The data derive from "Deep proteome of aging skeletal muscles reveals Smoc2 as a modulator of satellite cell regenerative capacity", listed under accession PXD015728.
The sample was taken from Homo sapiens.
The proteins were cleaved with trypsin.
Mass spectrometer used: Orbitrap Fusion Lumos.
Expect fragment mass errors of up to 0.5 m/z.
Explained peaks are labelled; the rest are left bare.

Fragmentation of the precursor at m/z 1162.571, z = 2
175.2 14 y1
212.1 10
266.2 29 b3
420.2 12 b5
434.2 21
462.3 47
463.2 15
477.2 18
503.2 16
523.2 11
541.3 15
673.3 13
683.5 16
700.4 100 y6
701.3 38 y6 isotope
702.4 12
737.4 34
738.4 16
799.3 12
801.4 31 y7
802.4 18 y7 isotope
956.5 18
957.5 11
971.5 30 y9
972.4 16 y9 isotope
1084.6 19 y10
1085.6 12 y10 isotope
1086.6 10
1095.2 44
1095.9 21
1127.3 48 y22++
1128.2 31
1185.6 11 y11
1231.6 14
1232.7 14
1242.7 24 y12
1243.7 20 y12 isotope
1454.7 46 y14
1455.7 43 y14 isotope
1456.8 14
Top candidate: APPGPATMM[Oxidation]PDGTLGLTPPTTER
Confidence in the match: toss-up
Other possibilities: APPGPATM[Oxidation]MPDGTLGLTPPTTER (toss-up)
Protein: Non-POU domain-containing octamer-binding protein (NONO, Q15233)
Protein positions: 412-434
Protein's organism: Homo sapiens
Measured neutral mass: 2323.127 Da